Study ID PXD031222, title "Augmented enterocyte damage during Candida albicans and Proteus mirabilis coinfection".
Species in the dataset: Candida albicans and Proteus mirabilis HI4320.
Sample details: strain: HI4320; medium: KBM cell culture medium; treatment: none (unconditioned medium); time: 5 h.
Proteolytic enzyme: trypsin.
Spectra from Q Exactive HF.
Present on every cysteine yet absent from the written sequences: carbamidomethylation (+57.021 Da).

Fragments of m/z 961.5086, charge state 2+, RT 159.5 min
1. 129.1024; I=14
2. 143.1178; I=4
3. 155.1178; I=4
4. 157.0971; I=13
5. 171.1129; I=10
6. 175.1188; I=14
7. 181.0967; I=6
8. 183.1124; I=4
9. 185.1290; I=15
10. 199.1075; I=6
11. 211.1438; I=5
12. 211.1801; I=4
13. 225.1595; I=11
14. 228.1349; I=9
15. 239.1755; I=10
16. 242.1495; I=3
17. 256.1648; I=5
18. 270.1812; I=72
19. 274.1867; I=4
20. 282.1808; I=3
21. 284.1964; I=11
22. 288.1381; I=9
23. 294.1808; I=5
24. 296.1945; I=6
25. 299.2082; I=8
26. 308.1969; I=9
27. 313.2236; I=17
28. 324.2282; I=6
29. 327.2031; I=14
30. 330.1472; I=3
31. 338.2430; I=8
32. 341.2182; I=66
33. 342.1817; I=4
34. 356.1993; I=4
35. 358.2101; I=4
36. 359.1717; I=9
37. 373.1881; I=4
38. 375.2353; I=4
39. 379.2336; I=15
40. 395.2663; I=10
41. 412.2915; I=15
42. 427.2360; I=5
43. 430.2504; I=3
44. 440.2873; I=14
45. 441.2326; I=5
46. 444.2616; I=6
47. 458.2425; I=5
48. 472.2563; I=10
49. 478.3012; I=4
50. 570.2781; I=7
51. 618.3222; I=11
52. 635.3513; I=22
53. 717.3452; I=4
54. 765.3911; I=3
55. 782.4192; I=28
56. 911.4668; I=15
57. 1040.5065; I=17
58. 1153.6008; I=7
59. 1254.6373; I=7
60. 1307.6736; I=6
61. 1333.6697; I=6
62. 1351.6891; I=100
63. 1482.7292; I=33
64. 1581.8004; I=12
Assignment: GVLAVMPTIEEFPYTVR
Estimated probability: 0.99
PTMs: none; Elemental formula: C89H140N20O25S; Calculated mass: 1921.0019 Da; Precursor error: +0.4 ppm; Explained intensity: 72%; Bond coverage: 13 of 16; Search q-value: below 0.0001; Protein: Polyribonucleotide nucleotidyltransferase (pnp, B4F2C3); Location: 410-426; Neutral mass: 1921.003 Da; Stretches of unproven order: G1-V2, T8-I9, P13-Y14
Labelled peaks: 129.1024: a2, 143.1178: AV-28 internal, 157.0971: b2, 171.1129: AV internal, 175.1188: y1, 181.0967: PT-18 internal, 185.1290: LA internal, 199.1075: PT internal, 270.1812: b3, 274.1867: y2, 284.1964: VLA internal, 313.2236: a4, 330.1472: MPT internal, 341.2182: b4, 358.2101: y3-17, 375.2353: y3, 412.2915: a5, 440.2873: b5, 441.2326: PTIE internal, 570.2781: PTIEE internal, 618.3222: y5-17, 635.3513: y5, 717.3452: PTIEEF internal, 765.3911: y6-17, 782.4192: y6, 911.4668: y7, 1040.5065: y8, 1254.6373: y10, 1333.6697: y11-18, 1351.6891: y11, 1482.7292: y12, 1581.8004: y13